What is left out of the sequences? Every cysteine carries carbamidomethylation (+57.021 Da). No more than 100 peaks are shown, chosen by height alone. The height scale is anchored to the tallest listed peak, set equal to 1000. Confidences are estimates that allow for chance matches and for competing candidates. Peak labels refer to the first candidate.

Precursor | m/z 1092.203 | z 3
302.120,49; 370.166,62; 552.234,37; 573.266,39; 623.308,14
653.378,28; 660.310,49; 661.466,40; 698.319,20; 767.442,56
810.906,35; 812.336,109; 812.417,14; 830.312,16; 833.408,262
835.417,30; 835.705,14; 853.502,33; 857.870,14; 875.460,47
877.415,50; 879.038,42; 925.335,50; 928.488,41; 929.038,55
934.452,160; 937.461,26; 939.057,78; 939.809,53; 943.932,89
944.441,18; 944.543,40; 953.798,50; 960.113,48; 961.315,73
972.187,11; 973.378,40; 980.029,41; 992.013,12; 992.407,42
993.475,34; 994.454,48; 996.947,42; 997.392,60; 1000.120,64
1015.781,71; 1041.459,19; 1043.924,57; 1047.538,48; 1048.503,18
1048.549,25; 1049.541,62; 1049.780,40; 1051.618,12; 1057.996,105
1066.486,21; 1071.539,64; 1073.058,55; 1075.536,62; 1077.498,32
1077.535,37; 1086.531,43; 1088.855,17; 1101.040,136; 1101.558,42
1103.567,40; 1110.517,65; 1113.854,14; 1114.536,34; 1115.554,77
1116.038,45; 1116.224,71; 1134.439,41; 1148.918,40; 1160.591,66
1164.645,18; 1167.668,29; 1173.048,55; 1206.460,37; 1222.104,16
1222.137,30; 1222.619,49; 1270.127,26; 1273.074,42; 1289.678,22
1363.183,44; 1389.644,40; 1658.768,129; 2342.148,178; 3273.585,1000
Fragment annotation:
552.23 → y(4)
833.41 → y(7) +PIA
934.45 → y(8) +T
1047.54 → y(9) +I
1289.68 → y(11) +EL
928.49 → b(8)
1075.54 → b(9) +M(ox)
1658.77 → b(15)
943.93 → b(17)²⁺ +LD
993.48 → b(18)²⁺ +V
1058.00 → b(19)²⁺ +E
1114.54 → b(20)²⁺ +L
1270.13 → b(23)²⁺ +ITP
1222.10 → y(22)-NH3²⁺
877.42 → b(16)-H2O²⁺
1086.53 → parent-NH3³⁺
302.12 → internal M(ox)PG
944.44 → b(17)²⁺ 13C
1048.55 → y(9) 13C
Best match: LREGVEMIM(ox)PGDNAELDVELITPIAM(ox)EEK
Estimated probability: 80%
Other possibilities: LREGVEM(ox)IMPGDNAELDVELITPIAM(ox)EEK 5%
Localization is not certain.
Protein's organism: Caulobacter vibrioides | Precursor neutral mass: 3273.587 Da

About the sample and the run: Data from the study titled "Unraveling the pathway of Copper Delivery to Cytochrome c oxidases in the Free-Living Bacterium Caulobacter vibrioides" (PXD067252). The sample was obtained from Caulobacter vibrioides NA1000. Sample details: strain: NA1000; material: whole cells. Peptides were generated by digestion with trypsin. Source instrument: timsTOF Pro.